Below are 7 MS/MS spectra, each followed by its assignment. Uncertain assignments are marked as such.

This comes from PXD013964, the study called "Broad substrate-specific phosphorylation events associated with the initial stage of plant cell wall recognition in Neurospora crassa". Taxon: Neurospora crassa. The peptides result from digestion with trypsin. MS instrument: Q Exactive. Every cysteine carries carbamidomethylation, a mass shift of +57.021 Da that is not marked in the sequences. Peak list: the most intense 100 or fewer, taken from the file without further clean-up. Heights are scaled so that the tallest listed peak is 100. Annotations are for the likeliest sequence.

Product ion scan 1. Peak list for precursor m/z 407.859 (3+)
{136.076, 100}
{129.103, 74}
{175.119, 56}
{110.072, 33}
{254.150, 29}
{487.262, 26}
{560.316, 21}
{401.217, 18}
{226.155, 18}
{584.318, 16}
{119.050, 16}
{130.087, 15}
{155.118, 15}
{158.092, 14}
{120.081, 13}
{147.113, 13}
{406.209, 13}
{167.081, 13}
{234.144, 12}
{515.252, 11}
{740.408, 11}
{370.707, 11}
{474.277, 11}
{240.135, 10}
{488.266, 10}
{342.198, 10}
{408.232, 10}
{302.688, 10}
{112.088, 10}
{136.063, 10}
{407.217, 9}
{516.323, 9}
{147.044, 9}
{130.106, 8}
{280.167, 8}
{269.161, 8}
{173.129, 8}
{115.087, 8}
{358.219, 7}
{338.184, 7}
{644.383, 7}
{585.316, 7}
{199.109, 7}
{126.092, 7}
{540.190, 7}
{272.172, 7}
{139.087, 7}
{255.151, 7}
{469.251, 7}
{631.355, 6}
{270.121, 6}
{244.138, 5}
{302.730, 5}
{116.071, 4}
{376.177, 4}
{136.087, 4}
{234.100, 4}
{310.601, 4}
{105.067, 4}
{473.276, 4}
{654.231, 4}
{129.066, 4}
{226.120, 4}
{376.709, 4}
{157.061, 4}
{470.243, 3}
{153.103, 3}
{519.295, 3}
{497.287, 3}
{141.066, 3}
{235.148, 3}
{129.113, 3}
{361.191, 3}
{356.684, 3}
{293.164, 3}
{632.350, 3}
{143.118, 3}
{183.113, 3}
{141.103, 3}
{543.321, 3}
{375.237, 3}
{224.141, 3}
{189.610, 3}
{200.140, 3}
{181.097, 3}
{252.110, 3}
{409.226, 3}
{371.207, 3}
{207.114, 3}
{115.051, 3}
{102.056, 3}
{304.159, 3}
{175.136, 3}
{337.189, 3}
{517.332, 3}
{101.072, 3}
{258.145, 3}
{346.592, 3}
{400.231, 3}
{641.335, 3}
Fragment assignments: 175.119 y_1; 304.159 y_2; 401.217 y_3; 515.252 y_4; 740.408 y_6; 370.707 y_6^2; 158.092 y_1-17; 102.056 E immonium; 112.088 R-17 immonium; 129.113 R immonium; 371.207 y_6^2 isotope
Peptide call: S[+79.9663]NSIPKNPER
Match probability: 0.60
Other candidates: SNS[+79.9663]IPKNPER (0.30)
Taxon: Neurospora crassa; Precursor neutral mass: 1220.555 Da

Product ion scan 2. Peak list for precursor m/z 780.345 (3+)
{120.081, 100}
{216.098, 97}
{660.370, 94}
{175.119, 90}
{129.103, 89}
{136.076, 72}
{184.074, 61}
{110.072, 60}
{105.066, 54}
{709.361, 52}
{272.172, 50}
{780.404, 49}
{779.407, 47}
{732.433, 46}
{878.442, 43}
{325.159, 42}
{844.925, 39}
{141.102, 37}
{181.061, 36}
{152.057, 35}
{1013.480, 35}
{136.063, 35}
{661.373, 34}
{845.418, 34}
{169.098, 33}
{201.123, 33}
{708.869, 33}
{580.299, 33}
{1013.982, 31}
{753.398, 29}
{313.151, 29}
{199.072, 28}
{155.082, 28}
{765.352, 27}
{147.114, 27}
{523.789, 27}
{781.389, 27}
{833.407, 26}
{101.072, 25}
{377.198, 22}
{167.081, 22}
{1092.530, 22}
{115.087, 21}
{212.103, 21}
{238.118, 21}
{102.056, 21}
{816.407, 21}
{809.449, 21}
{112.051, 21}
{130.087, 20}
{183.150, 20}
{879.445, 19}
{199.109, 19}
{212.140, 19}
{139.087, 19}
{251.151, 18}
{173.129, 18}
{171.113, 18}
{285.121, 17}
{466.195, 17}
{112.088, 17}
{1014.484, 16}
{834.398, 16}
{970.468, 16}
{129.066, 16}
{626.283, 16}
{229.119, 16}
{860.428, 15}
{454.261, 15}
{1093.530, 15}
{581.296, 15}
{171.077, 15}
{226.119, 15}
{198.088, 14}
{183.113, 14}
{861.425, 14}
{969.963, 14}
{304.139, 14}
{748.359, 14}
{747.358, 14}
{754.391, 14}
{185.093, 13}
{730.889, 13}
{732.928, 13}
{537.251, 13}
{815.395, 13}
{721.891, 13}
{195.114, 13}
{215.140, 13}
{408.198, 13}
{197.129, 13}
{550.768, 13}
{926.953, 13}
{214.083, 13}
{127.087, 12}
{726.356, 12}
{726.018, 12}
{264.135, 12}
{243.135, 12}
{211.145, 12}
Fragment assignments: 175.119 y_1; 272.172 y_2; 809.449 y_6; 216.098 b_2; 523.789 y_9-98^2; 708.869 y_13-98^2; 816.407 y_16-98^2; 844.925 y_17-98^2; 969.963 y_19-98^2; 1013.480 y_20-98^2; 198.088 b_2-18; 199.072 b_2-17; 285.121 b_3-18; 313.151 int. GGTP; 466.195 int. QSSY; 101.072 Q immonium; 102.056 E immonium; 110.072 H immonium; 112.088 R-17 immonium; 120.081 F immonium; 136.076 Y immonium; 970.468 y_19-98^2 isotope; 1013.982 y_20-98^2 isotope; 1014.484 y_20-98^2 2nd isotope
Peptide call: SQSSYGGGTPGSEPAS[+79.9663]PHFRPR
Match probability: 0.85
Other candidates: anything else (0.15)
Bonds covered: 4 of 21; Taxon: Neurospora crassa; Precursor neutral mass: 2338.013 Da

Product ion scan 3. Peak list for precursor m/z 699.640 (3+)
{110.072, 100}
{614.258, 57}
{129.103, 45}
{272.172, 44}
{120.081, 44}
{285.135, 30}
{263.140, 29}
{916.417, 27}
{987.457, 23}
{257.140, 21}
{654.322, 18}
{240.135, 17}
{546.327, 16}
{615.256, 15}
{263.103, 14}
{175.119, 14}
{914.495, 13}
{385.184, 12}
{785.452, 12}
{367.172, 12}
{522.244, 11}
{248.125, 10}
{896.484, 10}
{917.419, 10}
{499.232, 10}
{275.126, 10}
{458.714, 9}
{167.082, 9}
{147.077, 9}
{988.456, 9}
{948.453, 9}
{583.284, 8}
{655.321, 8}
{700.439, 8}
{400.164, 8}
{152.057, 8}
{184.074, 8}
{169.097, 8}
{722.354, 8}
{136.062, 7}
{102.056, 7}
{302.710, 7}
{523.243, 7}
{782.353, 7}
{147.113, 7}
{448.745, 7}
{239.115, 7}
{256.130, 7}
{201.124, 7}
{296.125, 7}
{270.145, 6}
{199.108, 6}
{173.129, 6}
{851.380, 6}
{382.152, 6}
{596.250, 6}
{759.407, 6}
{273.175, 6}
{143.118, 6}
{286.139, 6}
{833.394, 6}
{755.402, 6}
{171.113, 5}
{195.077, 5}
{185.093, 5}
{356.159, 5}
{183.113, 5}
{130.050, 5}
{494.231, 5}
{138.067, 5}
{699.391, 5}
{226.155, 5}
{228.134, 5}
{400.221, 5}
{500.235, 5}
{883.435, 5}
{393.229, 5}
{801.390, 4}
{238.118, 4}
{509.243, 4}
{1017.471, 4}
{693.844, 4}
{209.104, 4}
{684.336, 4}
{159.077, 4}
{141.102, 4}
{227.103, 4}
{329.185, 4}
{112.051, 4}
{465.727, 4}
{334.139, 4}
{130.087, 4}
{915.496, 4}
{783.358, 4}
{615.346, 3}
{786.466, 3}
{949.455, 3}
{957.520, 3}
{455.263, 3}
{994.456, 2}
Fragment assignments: 147.077 y_1; 248.125 y_2; 385.184 y_3; 522.244 y_4; 722.354 y_6; 948.453 y_8; 285.135 b_2; 400.164 b_3; 499.232 b_4; 614.258 b_5; 356.159 b_6^2; 782.353 b_7; 130.050 y_1-17; 367.172 y_3-18; 833.394 y_7-18; 465.727 y_8-18^2; 1017.471 y_9-98; 509.243 y_9-98^2; 382.152 b_3-18; 596.250 b_5-18; 257.140 a_2; 141.102 int. PA-28; 159.077 int. AS; 169.097 int. PA; 173.129 int. SL-28; 183.113 int. SL-18; 199.108 int. PE-28; 201.124 int. SL; 227.103 int. PE; 238.118 int. PAS-18; 239.115 int. HT; 256.130 int. PAS; 263.103 int. FD; 275.126 int. HH; 102.056 E immonium; 110.072 H immonium; 120.081 F immonium; 286.139 b_2 isotope; 500.235 b_4 isotope; 523.243 y_4 isotope; 615.256 b_5 isotope; 783.358 b_7 isotope; 949.455 y_8 isotope
Peptide call: HFDVDPASLS[+79.9663]PESIHHTQ
Match probability: 0.98
Bonds covered: 12 of 17; Taxon: Neurospora crassa; Precursor neutral mass: 2095.898 Da

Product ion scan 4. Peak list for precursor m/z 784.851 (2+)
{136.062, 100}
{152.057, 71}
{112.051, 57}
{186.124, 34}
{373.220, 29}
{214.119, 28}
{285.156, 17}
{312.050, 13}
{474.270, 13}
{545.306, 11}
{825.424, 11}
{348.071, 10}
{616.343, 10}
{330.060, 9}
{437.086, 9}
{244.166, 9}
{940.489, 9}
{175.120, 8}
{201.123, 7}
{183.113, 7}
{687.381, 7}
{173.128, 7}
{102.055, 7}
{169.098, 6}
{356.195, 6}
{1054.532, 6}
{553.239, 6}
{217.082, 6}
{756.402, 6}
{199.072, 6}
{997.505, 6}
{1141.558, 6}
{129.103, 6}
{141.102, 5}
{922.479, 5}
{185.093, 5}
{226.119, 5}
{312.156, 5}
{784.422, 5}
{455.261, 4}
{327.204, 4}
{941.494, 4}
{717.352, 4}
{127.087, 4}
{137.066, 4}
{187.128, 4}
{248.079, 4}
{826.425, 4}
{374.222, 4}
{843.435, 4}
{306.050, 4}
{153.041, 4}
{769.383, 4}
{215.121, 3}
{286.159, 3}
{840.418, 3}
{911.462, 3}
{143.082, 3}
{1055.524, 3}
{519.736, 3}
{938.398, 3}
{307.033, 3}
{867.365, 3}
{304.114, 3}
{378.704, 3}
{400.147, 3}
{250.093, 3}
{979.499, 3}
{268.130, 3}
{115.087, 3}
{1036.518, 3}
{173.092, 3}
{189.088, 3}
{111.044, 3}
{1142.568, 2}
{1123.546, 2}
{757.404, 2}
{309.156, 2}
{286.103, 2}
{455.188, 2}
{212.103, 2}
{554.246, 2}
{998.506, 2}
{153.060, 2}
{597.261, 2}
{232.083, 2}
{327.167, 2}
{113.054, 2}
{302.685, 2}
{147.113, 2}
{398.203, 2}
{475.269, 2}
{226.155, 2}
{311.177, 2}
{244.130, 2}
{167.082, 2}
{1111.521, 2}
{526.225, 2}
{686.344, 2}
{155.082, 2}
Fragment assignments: 175.120 y_1; 373.220 y_3; 474.270 y_4; 545.306 y_5; 616.343 y_6; 687.381 y_7; 519.736 y_10^2; 201.123 b_2; 356.195 y_3-17; 756.402 y_8-98; 378.704 y_8-98^2; 843.435 y_9-98; 940.489 y_10-98; 997.505 y_11-98; 1054.532 y_12-98; 1141.558 y_13-98; 183.113 b_2-18; 312.156 b_3-18; 173.128 a_2; 212.103 int. GGP; 214.119 int. AAA; 226.119 int. AAT-18; 244.130 int. AAT; 286.103 int. SES-18; 304.114 int. SES; 102.055 E immonium; 215.121 int. AAA isotope; 374.222 y_3 isotope; 475.269 y_4 isotope; 757.404 y_8-98 isotope; 941.494 y_10-98 isotope; 998.506 y_11-98 isotope; 1142.568 y_13-98 isotope
Peptide call: LSESGGPSS[+79.9663]AAATPTR
Match probability: 0.90
Other candidates: LSESGGPS[+79.9663]SAAATPTR (0.10)
Bonds covered: 8 of 15; Taxon: Neurospora crassa; Precursor neutral mass: 1567.687 Da

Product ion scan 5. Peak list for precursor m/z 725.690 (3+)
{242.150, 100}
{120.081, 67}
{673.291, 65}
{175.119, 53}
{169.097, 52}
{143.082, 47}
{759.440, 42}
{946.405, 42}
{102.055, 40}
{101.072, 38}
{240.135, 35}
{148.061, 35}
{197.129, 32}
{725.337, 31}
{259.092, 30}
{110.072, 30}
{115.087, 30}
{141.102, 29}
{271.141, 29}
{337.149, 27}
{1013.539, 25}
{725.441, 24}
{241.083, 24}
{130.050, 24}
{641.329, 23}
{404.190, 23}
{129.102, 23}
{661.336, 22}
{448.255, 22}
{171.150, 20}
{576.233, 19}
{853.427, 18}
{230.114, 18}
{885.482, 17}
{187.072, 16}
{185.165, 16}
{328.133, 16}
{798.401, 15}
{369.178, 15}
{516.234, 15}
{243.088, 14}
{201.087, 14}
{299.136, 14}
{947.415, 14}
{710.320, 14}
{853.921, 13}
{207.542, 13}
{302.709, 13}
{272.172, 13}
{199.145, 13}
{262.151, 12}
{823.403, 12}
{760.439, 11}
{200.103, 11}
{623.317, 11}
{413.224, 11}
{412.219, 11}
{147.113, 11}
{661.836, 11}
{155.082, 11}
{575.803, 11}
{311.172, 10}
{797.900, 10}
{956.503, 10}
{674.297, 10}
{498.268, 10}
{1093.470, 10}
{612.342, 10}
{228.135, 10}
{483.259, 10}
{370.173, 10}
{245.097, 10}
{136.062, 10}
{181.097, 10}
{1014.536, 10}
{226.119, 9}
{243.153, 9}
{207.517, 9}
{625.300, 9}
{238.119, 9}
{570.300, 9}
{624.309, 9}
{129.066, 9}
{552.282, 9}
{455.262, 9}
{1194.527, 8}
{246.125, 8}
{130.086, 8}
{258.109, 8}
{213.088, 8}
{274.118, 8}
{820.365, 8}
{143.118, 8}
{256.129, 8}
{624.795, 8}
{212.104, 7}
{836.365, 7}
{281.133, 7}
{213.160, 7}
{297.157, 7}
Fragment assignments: 175.119 y_1; 262.151 y_2; 448.255 y_4; 759.440 y_7; 624.795 y_12^2; 710.320 y_15^2; 143.082 b_2; 242.150 b_3; 272.172 y_5-18^2; 885.482 y_9-98; 956.503 y_10-98; 1013.539 y_11-98; 575.803 y_12-98^2; 673.291 y_14-17^2; 661.336 y_15-98^2; 797.900 y_18-98^2; 853.427 b_10-17; 552.282 b_13-18^2; 115.087 a_2; 271.141 int. VGGG; 101.072 Q immonium; 110.072 H immonium; 243.153 b_3 isotope; 625.300 y_12^2 isotope; 661.836 y_15-98^2 isotope; 760.439 y_7 isotope; 798.401 y_18-98^2 isotope; 1014.536 y_11-98 isotope
Peptide call: AAVLQSSVGGGHGAGS[+79.9663]PTLSVSR
Match probability: 0.99
Bonds covered: 8 of 22; Taxon: Neurospora crassa; Precursor neutral mass: 2174.048 Da

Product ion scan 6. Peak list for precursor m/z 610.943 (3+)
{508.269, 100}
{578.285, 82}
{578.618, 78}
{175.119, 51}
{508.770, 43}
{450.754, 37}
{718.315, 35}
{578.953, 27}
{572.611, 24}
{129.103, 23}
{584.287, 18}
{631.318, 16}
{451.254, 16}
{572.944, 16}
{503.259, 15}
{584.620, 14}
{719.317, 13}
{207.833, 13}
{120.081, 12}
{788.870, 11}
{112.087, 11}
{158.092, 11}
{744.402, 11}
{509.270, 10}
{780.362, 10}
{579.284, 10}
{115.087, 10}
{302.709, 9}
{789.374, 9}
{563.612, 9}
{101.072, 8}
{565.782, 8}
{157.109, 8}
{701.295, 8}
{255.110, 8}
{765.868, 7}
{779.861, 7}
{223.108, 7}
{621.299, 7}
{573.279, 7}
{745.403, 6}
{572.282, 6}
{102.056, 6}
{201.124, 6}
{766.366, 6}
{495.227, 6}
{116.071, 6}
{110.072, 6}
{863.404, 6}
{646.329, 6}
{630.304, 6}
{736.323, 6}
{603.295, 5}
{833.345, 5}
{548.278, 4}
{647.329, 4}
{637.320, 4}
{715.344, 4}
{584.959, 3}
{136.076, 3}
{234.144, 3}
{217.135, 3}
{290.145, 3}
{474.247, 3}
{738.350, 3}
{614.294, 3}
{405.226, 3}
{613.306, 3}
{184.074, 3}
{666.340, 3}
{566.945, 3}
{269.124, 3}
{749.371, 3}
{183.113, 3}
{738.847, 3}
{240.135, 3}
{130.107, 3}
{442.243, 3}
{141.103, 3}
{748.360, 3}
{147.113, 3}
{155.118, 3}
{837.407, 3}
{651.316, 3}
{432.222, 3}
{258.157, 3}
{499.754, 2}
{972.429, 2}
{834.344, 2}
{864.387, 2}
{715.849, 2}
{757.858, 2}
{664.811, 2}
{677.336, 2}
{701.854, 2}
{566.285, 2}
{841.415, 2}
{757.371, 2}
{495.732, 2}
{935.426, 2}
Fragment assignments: 175.119 y_1; 432.222 y_3; 503.259 y_4; 631.318 y_5; 744.402 y_6; 450.754 y_7^2; 508.269 y_8^2; 565.782 y_9^2; 630.304 y_10^2; 258.157 b_2; 405.226 b_3; 157.109 y_1-18; 158.092 y_1-17; 613.306 y_5-18; 614.294 y_5-17; 442.243 y_7-17^2; 499.754 y_8-17^2; 621.299 y_10-18^2; 664.811 y_11-98^2; 738.350 y_12-98^2; 788.870 y_13-98^2; 474.247 b_4-98; 603.295 b_5-98; 718.315 b_6-98; 833.345 b_7-98; 495.227 b_8-98^2; 651.316 b_11-98^2; 715.344 b_12-98^2; 779.861 b_13-98^2; 578.285 parent-98^3; 101.072 Q immonium; 102.056 E immonium; 112.087 R-17 immonium; 120.081 F immonium; 451.254 y_7^2 isotope; 495.732 b_8-98^2 isotope; 508.770 y_8^2 isotope; 509.270 y_8^2 2nd isotope; 566.285 y_9^2 isotope; 578.618 parent-98^3 isotope; 578.953 parent-98^3 2nd isotope; 579.284 parent-98^3 3rd isotope; 715.849 b_12-98^2 isotope; 719.317 b_6-98 isotope; 738.847 y_12-98^2 isotope; 745.403 y_6 isotope; 780.362 b_13-98^2 isotope; 789.374 y_13-98^2 isotope; 834.344 b_7-98 isotope
Peptide call: RTFS[+79.9663]EDDRIQAQER
Match probability: 0.99
Bonds covered: 11 of 13; Taxon: Neurospora crassa; Precursor neutral mass: 1829.807 Da

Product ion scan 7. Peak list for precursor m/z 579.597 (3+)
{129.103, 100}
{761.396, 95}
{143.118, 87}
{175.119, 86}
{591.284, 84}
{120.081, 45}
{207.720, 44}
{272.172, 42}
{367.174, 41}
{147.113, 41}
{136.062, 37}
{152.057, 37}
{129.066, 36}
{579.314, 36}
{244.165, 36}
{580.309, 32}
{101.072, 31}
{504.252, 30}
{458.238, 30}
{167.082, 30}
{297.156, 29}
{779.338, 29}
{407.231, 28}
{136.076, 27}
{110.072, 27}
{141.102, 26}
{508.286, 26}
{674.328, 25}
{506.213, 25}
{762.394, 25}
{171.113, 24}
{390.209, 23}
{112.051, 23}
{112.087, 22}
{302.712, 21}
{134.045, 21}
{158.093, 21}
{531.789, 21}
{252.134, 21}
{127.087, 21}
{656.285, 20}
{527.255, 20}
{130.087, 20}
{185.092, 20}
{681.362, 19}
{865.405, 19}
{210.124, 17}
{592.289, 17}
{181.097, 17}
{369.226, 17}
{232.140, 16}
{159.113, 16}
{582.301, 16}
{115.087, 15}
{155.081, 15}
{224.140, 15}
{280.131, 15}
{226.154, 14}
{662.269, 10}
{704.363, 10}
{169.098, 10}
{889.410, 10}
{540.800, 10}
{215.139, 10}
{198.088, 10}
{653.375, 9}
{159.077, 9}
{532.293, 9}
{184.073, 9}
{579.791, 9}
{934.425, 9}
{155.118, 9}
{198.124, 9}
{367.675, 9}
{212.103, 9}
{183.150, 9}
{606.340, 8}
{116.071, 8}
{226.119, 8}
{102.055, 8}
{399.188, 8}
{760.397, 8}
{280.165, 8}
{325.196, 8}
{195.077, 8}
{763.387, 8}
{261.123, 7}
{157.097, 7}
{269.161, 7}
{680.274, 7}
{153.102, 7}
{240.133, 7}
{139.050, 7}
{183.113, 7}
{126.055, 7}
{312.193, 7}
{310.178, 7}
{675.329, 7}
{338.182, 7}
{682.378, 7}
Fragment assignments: 175.119 y_1; 390.209 y_4; 504.252 y_5; 591.284 y_6; 704.363 y_7; 761.396 y_8; 158.093 y_1-17; 325.196 b_3-98; 506.213 b_4-18; 680.274 b_6-98; 779.338 b_7-98; 112.087 R-17 immonium; 592.289 y_6 isotope; 762.394 y_8 isotope
Peptide call: RS[+79.9663]VTSS[+79.9663]VVGLSNGSAR
Match probability: 0.35
Other candidates: RS[+79.9663]VT[+79.9663]SSVVGLSNGSAR (0.25); RS[+79.9663]VTS[+79.9663]SVVGLSNGSAR (0.20); RSVTS[+79.9663]S[+79.9663]VVGLSNGSAR (0.05)
Taxon: Neurospora crassa; Precursor neutral mass: 1735.769 Da